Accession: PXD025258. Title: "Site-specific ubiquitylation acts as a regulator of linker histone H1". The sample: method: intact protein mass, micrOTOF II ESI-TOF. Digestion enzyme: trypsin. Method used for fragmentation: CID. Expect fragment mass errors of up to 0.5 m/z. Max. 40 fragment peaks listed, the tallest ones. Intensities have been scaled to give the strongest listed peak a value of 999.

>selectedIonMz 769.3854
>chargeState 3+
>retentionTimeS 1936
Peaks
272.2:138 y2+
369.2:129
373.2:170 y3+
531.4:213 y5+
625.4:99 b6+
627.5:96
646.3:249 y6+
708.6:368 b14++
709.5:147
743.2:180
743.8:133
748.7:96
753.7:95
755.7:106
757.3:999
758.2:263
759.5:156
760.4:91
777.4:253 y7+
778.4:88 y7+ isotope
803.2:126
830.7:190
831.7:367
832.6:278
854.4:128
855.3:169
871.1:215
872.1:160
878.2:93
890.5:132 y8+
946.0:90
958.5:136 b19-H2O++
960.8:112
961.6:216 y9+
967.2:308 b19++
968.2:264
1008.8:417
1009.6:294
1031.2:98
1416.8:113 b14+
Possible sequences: {"IIGIDLGTTN(deam)SC(cam)VAIMDGTTPR": "80%"}